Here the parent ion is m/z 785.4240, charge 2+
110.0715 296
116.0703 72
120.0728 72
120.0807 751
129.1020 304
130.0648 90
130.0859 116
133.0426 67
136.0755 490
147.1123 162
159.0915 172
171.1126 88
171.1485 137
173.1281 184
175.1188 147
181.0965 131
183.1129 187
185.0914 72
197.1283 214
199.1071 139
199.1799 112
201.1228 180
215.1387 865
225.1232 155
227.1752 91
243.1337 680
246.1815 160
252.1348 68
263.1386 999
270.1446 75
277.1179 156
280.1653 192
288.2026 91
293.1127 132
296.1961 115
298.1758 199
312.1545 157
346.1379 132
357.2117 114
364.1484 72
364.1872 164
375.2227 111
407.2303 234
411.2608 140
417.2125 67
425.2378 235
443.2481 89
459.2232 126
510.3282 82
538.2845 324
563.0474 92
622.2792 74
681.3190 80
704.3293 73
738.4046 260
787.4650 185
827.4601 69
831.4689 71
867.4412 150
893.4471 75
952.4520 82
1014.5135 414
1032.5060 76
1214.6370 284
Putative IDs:
  ELISIFESIYEVK (0.99)
PTMs: none
Mass error: -0.2 ppm
Cleavages seen: 10 of 12
Observed mass: 1568.833 Da
Order taken from the database: E1-L2, S8-I9
Explained peaks: 147.1123 (y1 +K), 246.1815 (y2 +V), 375.2227 (y3 +E), 538.2845 (y4 +Y), 738.4046 (y6 +SI), 867.4412 (y7 +E), 1014.5135 (y8 +F), 1214.6370 (y10 +SI), 243.1337 (b2 +EL), 443.2481 (b4 +IS), 129.1020 (y1-H2O), 130.0859 (y1-NH3), 357.2117 (y3-H2O), 225.1232 (b2-H2O), 425.2378 (b4-H2O), 215.1387 (a2), 173.1281 (IS-CO internal), 183.1129 (IS-H2O internal), 199.1799 (LI-CO internal), 201.1228 (IS internal), 227.1752 (LI internal), 277.1179 (FE internal), 293.1127 (YE internal), 346.1379 (FES-H2O internal), 364.1484 (FES internal), 364.1872 (SIY internal), 120.0807 (imm F), 136.0755 (imm Y)

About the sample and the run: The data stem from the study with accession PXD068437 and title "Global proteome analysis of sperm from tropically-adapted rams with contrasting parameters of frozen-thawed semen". This sample is of Ovis aries origin. The sample: strain: hair sheep. Digestion: trypsin. Analysis was carried out on Q Exactive Plus.